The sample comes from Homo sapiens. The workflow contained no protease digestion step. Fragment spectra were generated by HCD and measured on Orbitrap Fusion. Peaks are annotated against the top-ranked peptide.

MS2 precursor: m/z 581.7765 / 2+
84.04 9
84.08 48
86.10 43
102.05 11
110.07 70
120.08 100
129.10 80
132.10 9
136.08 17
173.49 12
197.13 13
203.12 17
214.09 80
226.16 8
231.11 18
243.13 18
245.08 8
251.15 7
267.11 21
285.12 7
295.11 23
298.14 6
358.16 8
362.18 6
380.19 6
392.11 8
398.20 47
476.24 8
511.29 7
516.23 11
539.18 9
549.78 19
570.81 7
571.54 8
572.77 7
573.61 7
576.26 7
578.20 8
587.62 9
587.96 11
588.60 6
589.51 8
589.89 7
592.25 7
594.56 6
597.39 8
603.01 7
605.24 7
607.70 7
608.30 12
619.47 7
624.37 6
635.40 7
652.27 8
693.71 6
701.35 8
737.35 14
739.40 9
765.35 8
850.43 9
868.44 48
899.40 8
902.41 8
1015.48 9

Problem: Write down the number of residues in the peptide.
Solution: Its length is 9 residues.

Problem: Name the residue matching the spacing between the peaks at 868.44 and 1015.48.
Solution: The gap is 147.04, which matches methionine (M) with oxidation, residue mass 147.04.

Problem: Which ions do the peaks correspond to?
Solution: 132.10 is y_1, 398.20 is y_3, 511.29 is y_4, 739.40 is y_6, 868.44 is y_7, 1015.48 is y_8, 295.11 is b_2, 652.27 is b_5, 765.35 is b_6, 516.23 is b_8^2, 251.15 is y_2-H2O, 380.19 is y_3-H2O, 850.43 is y_7-H2O, 231.11 is b_2-CH4SO, 701.35 is b_6-CH4SO, 549.78 is p-CH4SO^2, 572.77 is p-H2O^2, 358.16 is int(EEV), 84.04 is imm E-H2O, 86.10 is imm L/I, 102.05 is imm E, 110.07 is imm H, 120.08 is imm F

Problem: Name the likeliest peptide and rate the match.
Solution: FM[+15.9949]EEVLEHL (confidence 95%)

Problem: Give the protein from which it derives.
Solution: Coiled-coil domain-containing protein 112 (CCDC112, Q8NEF3), residues 188 to 196.

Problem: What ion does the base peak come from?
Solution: The annotation at m/z 120.08 is imm F, which stands for the immonium ion of phenylalanine.